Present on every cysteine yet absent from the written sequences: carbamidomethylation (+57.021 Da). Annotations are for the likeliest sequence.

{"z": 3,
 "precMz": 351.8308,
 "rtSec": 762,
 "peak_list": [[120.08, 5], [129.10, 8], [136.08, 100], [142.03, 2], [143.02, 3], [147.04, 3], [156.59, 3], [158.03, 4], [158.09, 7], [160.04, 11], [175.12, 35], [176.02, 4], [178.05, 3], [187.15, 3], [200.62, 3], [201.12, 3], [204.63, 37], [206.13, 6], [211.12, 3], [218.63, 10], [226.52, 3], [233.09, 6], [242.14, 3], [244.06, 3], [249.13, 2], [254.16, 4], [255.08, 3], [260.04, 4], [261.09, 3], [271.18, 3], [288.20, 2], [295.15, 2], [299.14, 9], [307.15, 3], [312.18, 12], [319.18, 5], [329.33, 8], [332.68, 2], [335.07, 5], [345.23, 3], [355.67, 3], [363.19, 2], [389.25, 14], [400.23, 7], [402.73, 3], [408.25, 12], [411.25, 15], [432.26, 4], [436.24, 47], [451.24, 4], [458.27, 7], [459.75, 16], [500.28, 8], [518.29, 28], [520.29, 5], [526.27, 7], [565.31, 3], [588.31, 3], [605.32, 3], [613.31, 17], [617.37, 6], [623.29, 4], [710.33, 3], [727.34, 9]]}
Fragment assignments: 136.08: immonium Y | 156.59: y2 2+ | 158.09: y1-NH3 | 175.12: y1 | 206.13: y3 2+ | 295.15: y2-NH3 | 299.14: a2 | 307.15: y5 2+ | 312.18: y2 | 355.67: y6-NH3 2+ | 411.25: y3 | 526.27: y4 | 613.31: y5 | 710.33: y6-NH3 | 727.34: y6
Best hit: YYNSDVHR (0.99)
Modifications: none; Theoretical neutral mass: 1052.4676 Da; Precursor error: +2.9 ppm; Bonds covered: 6 of 7; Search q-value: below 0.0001; Protein: Spermidine synthase (SRM, P19623); Neutral mass: 1052.471 Da

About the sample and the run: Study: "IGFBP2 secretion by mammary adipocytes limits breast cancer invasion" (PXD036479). Species of origin: Homo sapiens. Experimental condition: material: conditioned medium; extract: GFP-trap immunoprecipitation after DTBP cross-linking. The protease used was trypsin. Setup: Q Exactive HF, HCD.